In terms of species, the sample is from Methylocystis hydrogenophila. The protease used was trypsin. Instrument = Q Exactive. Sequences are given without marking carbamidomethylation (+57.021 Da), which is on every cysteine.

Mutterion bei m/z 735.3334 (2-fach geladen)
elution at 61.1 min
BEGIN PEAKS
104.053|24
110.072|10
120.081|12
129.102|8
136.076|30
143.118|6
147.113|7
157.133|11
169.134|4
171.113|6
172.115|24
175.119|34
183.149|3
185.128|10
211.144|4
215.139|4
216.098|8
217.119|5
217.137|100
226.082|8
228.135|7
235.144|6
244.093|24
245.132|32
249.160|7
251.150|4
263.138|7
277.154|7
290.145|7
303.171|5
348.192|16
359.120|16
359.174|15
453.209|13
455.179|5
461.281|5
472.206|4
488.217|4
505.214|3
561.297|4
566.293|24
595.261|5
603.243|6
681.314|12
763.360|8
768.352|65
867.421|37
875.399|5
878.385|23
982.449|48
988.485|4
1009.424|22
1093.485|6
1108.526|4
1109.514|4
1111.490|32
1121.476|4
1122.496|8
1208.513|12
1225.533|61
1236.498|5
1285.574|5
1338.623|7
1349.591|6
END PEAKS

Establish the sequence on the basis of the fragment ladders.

The precursor appears at m/z 735.3334 with charge 2+; its neutral mass is 1468.652 Da.

From the C-terminus, the y series, with water plus one proton (19.018) as its origin:
y1 175.119: +156.101 = R
y2 290.145: +115.026 = D
y3 453.209: +163.064 = Y
y4 566.293: +113.084 = L/I
y5 681.314: +115.021 = D
y6 768.352: +87.038 = S
y7 867.421: +99.069 = V
y8 982.449: +115.028 = D
y9 1111.490: +129.041 = E
y10 1225.533: +114.043 = N
y11 1338.623: +113.090 = L/I
The last y ion falls 131.04 short of MH+, which corresponds to M

Beginning at a proton (1.007), read the b ions from the N-terminus:
b2 245.132: +244.125 = a mass that would fit F + P, or L/I + M
b3 359.174: +114.042 = N
b4 488.217: +129.043 = E
b5 603.243: +115.026 = D

MLNEDVSDLYDR matches; calculated mass 1468.650 Da. Caveat: nothing in these steps tells L from I.

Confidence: 0.99
Ion assignments: 175.119 -> y1+, 290.145 -> y2+, 453.209 -> y3+, 566.293 -> y4+, 681.314 -> y5+, 768.352 -> y6+, 867.421 -> y7+, 982.449 -> y8+, 1111.490 -> y9+, 1225.533 -> y10+, 1338.623 -> y11+, 245.132 -> b2+, 359.174 -> b3+, 488.217 -> b4+, 603.243 -> b5+, 1093.485 -> y9-H2O+, 1208.513 -> y10-NH3+, 217.137 -> a2+, 216.098 -> NE-CO internal, 226.082 -> NE-H2O internal, 228.135 -> LN internal, 244.093 -> NE internal, 249.160 -> LY-CO internal, 277.154 -> LY internal, 359.120 -> NED internal, 472.206 -> LNED internal, 104.053 -> immonium M, 136.076 -> immonium Y